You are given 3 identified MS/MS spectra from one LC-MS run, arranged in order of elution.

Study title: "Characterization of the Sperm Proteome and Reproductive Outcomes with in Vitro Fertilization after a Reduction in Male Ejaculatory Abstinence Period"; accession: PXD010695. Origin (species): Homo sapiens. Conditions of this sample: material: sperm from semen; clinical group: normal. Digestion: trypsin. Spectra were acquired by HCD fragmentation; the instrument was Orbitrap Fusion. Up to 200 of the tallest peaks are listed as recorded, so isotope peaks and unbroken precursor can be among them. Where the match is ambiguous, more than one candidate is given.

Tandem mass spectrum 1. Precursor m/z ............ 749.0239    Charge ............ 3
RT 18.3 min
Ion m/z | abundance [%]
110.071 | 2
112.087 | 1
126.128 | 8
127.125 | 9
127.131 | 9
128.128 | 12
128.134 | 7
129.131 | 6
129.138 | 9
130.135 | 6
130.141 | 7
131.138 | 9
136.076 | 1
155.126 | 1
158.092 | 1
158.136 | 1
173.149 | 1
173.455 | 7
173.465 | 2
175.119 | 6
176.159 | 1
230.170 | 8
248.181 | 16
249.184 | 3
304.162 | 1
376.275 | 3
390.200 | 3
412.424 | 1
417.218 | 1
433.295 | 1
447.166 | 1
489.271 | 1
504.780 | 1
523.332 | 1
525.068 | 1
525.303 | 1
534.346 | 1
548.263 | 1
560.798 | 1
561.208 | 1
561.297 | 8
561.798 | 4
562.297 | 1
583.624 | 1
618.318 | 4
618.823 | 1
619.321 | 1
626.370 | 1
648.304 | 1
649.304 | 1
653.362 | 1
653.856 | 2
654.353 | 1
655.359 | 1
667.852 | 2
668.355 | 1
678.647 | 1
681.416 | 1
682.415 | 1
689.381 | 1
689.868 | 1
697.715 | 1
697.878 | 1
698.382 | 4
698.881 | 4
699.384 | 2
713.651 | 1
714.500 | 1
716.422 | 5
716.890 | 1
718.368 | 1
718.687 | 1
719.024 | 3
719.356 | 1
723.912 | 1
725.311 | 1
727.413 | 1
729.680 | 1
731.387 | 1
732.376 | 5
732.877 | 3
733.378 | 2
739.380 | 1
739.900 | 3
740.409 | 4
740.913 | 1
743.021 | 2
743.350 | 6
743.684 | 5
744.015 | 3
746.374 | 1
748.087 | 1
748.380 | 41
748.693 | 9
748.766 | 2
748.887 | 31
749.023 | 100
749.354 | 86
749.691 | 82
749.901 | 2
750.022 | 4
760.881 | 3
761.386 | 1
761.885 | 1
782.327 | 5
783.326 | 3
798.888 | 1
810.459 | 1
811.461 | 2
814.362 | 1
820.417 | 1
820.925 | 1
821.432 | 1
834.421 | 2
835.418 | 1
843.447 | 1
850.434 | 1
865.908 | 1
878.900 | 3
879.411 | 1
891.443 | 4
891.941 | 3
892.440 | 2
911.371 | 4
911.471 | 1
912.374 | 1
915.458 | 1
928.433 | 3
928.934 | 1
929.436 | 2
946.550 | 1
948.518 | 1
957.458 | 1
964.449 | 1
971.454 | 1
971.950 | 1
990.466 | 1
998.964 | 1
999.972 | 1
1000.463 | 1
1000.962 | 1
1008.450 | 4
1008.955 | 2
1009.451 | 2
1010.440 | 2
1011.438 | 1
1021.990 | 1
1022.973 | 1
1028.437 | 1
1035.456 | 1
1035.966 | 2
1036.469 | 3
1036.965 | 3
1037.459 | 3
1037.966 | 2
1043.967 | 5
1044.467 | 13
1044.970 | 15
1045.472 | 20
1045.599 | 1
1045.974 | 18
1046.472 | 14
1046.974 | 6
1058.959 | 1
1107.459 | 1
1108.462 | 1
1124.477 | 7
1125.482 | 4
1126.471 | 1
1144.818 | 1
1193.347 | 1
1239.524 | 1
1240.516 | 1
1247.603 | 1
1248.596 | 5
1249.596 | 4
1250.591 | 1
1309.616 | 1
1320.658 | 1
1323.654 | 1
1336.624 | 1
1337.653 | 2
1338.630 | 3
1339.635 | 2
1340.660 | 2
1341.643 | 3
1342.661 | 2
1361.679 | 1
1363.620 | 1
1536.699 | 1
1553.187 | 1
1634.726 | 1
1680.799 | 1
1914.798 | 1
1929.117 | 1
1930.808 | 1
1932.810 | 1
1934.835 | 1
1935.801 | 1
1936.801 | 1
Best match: [+229.1629]-C[+57.0215]VC[+57.0215]K[+229.1629]DNVEGFNC[+57.0215]ER
Assignment confidence: high
Modifications: a TMT 6/10/11-plex tag on the N-terminus, carbamidomethylation on C1, carbamidomethylation on C3, a TMT 6/10/11-plex tag on K4 and carbamidomethylation on C12; Cleavages seen: 13 of 13; Source protein: Laminin subunit gamma-1 (LAMC1, P11047); Neutral mass: 2244.050 Da
Annotation:
parent^3+	749.023
parent^3+ isotope	749.354
parent^3+ 2nd isotope	749.691
reporter	128.128
reporter	131.138
reporter	127.125
reporter	127.131
reporter	129.138
intact tag	230.170
reporter	126.128
b5^2+	561.297
reporter	128.134
y9	1124.477
reporter	130.141
reporter	130.135
reporter	129.131
parent-17^3+	743.350
y1	175.119
b8^2+	732.376
parent-17^3+ isotope	743.684
y6	782.327
b5^2+ isotope	561.798
b6^2+	618.318
y9 isotope	1125.482
parent^3+ 3rd isotope	750.022
y7	911.371
b11^2+	891.443
b9^2+	760.881
b13^2+ isotope	1036.469
b13^2+ 2nd isotope	1036.965
parent-17^3+ 2nd isotope	744.015
b13^2+ 3rd isotope	1037.459
b8^2+ isotope	732.877
y12^2+	878.900
b1	390.200
y6 isotope	783.326
y13^2+	928.433
b11^2+ isotope	891.941
b10^2+	834.421
b7^2+	667.852
b13^2+	1035.966
parent-18^3+	743.021
b11^2+ 2nd isotope	892.440
b8^2+ 2nd isotope	733.378
y8	1010.440
y13^2+ 2nd isotope	929.436
b9^2+ 2nd isotope	761.885
b9^2+ isotope	761.386
b7^2+ isotope	668.355
y7 isotope	912.374
b6^2+ isotope	618.823
y13^2+ isotope	928.934
b5^2+ 2nd isotope	562.297
y4-17	561.208
b12^2+	971.454
y5	725.311
y11^2+	798.888
y9-17	1107.459
b2	489.271
y3-17	447.166
y2	304.162
y8 isotope	1011.438
immonium R-17	112.087
y1-17	158.092
b6^2+ 2nd isotope	619.321
y10	1239.524
y9-17 isotope	1108.462
b12^2+ isotope	971.950

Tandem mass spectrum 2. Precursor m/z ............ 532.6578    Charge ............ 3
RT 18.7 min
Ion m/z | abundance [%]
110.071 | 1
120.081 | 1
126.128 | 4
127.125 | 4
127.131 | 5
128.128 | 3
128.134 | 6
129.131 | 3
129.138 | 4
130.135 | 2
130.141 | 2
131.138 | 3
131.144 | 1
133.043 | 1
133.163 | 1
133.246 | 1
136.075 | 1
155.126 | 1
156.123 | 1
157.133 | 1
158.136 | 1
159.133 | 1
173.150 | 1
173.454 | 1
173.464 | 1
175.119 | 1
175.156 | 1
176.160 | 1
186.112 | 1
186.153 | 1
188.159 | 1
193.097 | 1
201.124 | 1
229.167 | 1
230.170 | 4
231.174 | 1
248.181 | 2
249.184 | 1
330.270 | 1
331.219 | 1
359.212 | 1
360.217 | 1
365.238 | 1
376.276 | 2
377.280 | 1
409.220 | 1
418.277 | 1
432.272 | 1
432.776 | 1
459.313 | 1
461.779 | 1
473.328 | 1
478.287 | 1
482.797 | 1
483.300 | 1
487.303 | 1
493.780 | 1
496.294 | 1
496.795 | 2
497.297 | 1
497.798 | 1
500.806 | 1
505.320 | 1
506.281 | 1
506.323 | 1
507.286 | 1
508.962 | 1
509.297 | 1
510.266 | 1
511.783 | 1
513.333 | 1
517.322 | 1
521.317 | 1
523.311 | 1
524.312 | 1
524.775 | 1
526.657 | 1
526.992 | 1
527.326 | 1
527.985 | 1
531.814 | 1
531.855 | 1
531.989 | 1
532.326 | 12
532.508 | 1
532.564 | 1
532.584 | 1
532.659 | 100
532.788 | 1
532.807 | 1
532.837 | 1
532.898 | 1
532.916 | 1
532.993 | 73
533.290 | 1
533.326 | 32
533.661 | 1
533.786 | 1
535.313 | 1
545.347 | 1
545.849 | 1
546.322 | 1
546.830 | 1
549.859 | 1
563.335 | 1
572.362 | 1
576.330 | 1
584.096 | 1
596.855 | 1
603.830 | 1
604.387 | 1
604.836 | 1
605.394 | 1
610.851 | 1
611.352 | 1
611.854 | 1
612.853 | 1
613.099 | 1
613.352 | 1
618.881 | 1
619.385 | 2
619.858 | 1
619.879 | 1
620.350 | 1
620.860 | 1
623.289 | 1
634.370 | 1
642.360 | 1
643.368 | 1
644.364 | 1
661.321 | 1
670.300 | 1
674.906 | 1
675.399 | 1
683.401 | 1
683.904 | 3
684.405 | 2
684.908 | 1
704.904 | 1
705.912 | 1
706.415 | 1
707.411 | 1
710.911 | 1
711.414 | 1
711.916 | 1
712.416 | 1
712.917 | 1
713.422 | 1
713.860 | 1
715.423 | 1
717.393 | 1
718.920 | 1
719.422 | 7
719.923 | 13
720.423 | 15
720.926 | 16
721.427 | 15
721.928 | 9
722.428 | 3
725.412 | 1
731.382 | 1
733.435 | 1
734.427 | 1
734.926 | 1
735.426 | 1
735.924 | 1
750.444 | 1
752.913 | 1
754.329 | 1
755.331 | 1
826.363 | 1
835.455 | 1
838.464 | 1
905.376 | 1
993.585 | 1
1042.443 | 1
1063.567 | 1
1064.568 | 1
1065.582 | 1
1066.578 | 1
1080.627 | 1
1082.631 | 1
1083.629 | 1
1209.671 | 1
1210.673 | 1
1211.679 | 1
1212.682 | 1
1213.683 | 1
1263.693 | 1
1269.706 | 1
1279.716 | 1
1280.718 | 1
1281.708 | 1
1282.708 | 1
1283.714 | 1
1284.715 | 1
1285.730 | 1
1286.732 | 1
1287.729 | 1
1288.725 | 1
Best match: [+229.1629]-EFK[+229.1629]EVEK[+229.1629]
Assignment confidence: fairly high
Modifications: a TMT 6/10/11-plex tag on the N-terminus, a TMT 6/10/11-plex tag on K3 and a TMT 6/10/11-plex tag on K7; Cleavages seen: 6 of 6; Source protein: Protein FAM228B (FAM228B, P0C875); Neutral mass: 1594.952 Da
Annotation:
parent^3+	532.659
reporter	128.134
reporter	127.131
reporter	127.125
reporter	129.138
intact tag	230.170
reporter	126.128
reporter	131.138
reporter	129.131
reporter	128.128
reporter	130.141
reporter	130.135
y6^2+	619.385
y1	376.276
b4^2+	496.795
b6^2+	610.851
b1	359.212
y3	604.387
y2	505.320
b4^2+ isotope	497.297
b5^2+	546.322
y4	733.435
y5^2+	545.849
b6^2+ isotope	611.352
b3^2+	432.272
parent-18^3+	526.657
parent-18^3+ 2nd isotope	527.326
a1	331.219
y3 isotope	605.394
intact tag isotope	231.174
parent-18^3+ isotope	526.992
b6^2+ 2nd isotope	611.854
y2 isotope	506.323
b2	506.281
a2	478.287
y1 isotope	377.280
b4^2+ 2nd isotope	497.798
b3^2+ isotope	432.776
immonium F	120.081
b1 isotope	360.217
b2 isotope	507.286
y2-18	487.303
y4-18	715.423
reporter	131.144

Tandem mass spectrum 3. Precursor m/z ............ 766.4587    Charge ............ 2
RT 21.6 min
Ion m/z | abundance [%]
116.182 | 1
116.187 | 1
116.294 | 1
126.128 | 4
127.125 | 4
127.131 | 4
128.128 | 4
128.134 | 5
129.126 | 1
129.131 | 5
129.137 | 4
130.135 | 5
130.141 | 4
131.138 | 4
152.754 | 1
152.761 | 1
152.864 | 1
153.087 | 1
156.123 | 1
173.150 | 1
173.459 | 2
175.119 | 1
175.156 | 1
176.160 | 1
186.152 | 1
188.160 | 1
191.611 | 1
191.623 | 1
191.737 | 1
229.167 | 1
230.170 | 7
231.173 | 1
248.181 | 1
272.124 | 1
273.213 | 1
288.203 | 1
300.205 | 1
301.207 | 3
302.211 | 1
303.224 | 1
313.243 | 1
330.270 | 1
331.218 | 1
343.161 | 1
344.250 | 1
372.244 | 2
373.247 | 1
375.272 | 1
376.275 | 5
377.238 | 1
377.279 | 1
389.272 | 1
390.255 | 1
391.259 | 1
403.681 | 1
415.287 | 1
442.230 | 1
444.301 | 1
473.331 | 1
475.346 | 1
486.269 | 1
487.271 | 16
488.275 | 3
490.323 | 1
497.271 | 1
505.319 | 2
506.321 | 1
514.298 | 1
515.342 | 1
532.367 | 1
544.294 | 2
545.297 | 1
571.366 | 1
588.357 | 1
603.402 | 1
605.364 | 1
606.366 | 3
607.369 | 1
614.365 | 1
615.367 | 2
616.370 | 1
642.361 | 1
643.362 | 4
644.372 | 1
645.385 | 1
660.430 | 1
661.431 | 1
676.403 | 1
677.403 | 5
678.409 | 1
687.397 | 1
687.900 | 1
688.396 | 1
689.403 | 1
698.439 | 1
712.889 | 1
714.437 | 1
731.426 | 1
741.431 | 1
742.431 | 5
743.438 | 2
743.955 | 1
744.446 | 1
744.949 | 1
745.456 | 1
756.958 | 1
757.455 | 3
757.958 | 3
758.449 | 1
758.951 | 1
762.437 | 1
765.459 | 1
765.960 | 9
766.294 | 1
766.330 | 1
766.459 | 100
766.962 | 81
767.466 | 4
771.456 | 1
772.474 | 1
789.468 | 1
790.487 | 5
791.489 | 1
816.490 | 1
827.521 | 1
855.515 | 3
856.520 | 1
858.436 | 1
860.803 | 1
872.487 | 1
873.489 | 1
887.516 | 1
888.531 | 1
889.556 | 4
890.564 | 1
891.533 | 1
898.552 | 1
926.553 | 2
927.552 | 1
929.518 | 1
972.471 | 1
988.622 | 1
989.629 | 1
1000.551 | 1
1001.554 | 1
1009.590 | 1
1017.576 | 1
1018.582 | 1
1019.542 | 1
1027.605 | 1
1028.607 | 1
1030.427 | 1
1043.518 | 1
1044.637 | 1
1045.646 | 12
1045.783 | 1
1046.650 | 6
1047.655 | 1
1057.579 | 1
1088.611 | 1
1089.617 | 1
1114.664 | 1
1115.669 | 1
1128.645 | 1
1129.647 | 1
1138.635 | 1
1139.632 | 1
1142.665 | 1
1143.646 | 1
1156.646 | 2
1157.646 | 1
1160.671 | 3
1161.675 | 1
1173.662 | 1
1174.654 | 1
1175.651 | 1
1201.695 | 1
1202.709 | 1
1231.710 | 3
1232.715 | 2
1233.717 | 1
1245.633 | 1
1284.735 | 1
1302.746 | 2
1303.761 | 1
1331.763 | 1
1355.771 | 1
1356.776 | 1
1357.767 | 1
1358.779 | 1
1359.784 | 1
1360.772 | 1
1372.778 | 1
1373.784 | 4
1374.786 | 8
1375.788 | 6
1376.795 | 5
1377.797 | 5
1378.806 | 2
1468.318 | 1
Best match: [+229.1629]-TIAEVEGAGVK[+229.1629]
Assignment confidence: fairly high
Modifications: a TMT 6/10/11-plex tag on the N-terminus and a TMT 6/10/11-plex tag on K11; Cleavages seen: 10 of 10; Source protein: Arrestin domain-containing protein 1 (ARRDC1, Q8N5I2); Neutral mass: 1530.903 Da
Annotation:
parent^2+	766.459
parent^2+ isotope	766.962
intact tag	230.170
y1	376.275
reporter	129.131
reporter	130.135
reporter	128.134
reporter	127.131
reporter	131.138
reporter	127.125
reporter	130.141
reporter	126.128
parent^2+ 2nd isotope	767.466
reporter	129.137
reporter	128.128
parent-18^2+	757.455
parent-18^2+ isotope	757.958
b10	1156.646
b10 isotope	1157.646
y6	789.468
b1	331.218
y7	888.531
y9	1088.611
y5	660.430
y3	532.367
b6	872.487
b2	444.301
y8	1017.576
b10-18	1138.635
b3	515.342
intact tag isotope	231.173
y1 isotope	377.279
b9	1057.579
y10	1201.695
b8	1000.551
y9 isotope	1089.617
a1	303.224
a10	1128.645
y8 isotope	1018.582
y4	603.402
a10 isotope	1129.647
b6 isotope	873.489
y2	475.346
y5 isotope	661.431
b7	929.518
b8 isotope	1001.554
b10-18 isotope	1139.632
reporter	129.126
y6-18	771.456